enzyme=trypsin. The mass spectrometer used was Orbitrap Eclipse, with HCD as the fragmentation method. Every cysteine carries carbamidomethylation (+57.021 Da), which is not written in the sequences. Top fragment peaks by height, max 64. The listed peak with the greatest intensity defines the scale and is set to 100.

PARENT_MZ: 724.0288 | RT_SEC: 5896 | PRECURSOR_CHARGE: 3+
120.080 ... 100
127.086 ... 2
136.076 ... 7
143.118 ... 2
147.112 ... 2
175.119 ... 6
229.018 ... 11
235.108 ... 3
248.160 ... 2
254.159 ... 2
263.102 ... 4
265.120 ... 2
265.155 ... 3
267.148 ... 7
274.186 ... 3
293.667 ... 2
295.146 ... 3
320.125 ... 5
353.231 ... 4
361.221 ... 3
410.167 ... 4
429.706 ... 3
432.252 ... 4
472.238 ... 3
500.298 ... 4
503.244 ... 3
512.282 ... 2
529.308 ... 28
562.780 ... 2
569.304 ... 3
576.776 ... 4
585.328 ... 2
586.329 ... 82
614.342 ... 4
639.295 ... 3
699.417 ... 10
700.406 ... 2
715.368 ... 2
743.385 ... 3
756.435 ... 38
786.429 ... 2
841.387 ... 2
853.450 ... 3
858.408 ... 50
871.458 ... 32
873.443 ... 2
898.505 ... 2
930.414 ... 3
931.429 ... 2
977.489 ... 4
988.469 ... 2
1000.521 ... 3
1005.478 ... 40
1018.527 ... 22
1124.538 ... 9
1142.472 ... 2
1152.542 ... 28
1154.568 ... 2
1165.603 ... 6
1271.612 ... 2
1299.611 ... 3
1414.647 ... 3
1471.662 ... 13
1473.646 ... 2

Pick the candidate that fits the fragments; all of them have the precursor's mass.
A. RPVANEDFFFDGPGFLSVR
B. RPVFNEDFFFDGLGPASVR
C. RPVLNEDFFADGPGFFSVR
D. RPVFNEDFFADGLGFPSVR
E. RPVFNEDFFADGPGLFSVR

B - RPVFNEDFFFDGLGPASVR. Series b and y, matched ions: 5 for A, 27 for B, 5 for C, 16 for D and 16 for E.

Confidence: very high
Ions assigned: 120.080 -> imm. F | 175.119 -> y1 | 235.108 -> int. DF-CO | 254.159 -> b2 | 263.102 -> int. DF | 265.155 -> y5²⁺ | 267.148 -> int. FF-CO | 274.186 -> y2 | 293.667 -> y6²⁺ | 295.146 -> int. FF | 320.125 -> int. FDG | 353.231 -> b3 | 361.221 -> y3 | 410.167 -> int. DFF | 429.706 -> b7²⁺ | 432.252 -> y4 | 500.298 -> b4 | 503.244 -> b8²⁺ | 512.282 -> y5-NH3 | 529.308 -> y5 | 569.304 -> y6-NH3 | 576.776 -> b9²⁺ | 586.329 -> y6 | 614.342 -> b5 | 699.417 -> y7 | 743.385 -> b6 | 756.435 -> y8 | 841.387 -> b7-NH3 | 853.450 -> y9-H2O | 858.408 -> b7 | 871.458 -> y9 | 977.489 -> a8 | 988.469 -> b8-NH3 | 1000.521 -> y10-H2O | 1005.478 -> b8 | 1018.527 -> y10 | 1152.542 -> b9 | 1165.603 -> y11 | 1271.612 -> a10 | 1299.611 -> b10 | 1414.647 -> b11 | 1471.662 -> b12